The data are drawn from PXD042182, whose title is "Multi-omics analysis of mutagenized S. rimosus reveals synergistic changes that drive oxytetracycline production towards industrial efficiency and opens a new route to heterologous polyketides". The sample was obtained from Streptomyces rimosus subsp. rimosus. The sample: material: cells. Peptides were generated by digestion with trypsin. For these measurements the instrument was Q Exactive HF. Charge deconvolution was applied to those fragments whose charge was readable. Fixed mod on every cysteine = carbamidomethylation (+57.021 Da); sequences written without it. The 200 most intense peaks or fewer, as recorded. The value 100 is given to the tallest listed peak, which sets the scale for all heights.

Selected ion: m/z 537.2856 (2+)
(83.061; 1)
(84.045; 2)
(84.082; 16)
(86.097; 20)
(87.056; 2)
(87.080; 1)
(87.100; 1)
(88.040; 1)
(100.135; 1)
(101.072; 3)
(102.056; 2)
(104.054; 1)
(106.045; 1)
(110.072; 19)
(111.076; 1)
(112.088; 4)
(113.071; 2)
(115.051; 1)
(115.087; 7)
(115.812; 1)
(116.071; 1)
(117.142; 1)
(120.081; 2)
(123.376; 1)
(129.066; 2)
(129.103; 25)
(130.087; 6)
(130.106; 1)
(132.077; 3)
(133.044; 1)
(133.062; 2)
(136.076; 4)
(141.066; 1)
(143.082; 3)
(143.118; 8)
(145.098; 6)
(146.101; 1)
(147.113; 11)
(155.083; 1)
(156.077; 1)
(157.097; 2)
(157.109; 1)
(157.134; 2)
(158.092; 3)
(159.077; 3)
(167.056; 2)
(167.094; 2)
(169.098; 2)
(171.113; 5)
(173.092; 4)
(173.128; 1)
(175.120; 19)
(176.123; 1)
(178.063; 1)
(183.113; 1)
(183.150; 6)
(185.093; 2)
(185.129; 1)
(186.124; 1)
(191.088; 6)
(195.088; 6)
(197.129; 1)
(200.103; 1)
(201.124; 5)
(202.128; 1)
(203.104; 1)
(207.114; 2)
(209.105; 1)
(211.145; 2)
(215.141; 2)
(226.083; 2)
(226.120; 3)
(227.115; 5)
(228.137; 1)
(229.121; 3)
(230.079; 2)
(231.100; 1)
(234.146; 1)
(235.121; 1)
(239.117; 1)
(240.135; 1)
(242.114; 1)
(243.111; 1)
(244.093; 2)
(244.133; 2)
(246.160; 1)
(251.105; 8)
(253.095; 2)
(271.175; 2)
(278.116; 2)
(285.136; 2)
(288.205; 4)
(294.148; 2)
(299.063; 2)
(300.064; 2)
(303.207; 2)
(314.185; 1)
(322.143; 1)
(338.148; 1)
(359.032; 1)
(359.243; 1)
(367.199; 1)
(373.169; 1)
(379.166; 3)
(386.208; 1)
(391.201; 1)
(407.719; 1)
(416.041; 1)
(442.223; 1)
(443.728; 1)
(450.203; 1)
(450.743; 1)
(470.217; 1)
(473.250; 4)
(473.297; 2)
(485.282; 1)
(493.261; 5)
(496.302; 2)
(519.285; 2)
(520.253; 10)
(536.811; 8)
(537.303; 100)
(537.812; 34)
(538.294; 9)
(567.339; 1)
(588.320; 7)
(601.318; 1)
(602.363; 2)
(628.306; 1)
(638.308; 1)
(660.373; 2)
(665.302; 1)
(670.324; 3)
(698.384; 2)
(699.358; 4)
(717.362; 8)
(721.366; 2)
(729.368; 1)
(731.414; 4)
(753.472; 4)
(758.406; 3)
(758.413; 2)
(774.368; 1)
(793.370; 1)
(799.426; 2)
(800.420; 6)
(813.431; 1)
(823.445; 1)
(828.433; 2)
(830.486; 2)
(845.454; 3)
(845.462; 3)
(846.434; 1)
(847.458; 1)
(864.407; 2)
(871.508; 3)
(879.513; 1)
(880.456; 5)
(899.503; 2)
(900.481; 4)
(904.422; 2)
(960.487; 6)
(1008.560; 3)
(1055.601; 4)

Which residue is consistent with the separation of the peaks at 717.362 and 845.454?
Gap: 128.092 | Match: lysine (K) | Residue mass: 128.095

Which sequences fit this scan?
LDKEGPMGVK [0.99]

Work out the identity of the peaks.
imm E-H2O 84.05
imm K-NH3 84.08
imm L/I 86.10
imm L/I M+1 87.10
imm D 88.04
imm E 102.06
imm M 104.05
y(1)-H2O 129.10
y(1)-NH3 130.09
y(1)-H2O M+1 130.11
y(1) 147.11
a(2) 201.12
a(2) M+1 202.13
b(2) 229.12
y(3) 303.21
y(6) 588.32
y(7)-H2O 699.36
y(7) 717.36
y(8)-NH3 828.43
y(8) 845.45
y(9) 960.49

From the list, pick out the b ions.
b2.

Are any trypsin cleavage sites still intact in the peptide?
1 (after K3).